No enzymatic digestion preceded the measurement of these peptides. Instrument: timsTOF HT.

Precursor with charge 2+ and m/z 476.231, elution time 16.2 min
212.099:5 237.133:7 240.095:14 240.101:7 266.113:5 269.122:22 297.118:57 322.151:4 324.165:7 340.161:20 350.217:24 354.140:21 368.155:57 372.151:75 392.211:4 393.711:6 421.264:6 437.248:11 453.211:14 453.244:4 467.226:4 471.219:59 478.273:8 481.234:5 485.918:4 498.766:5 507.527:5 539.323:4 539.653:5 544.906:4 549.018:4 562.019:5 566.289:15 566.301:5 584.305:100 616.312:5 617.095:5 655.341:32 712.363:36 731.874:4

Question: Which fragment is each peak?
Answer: y5 (584.305) | y3 (372.151) | y4 (471.219) | b5 (368.155) | b4 (297.118) | y7 (712.363) | y6 (655.341) | LVH internal (350.217) | a4 (269.122) | y3-H2O (354.140) | a5 (340.161) | y5-H2O (566.289) | y4-H2O (453.211) | b3 (240.095) | LVHS internal (437.248) | VH internal (237.133) | VHS internal (324.165) | a3 (212.099) | b6 (481.234) | prec-H2O++ (467.226) | a6 (453.244)

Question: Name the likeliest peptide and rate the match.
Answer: [-17.0265]-QGAGALVHSE - 99%

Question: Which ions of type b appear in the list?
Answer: b3, b4, b5 and b6.

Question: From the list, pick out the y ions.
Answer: y3, y4, y5, y6 and y7.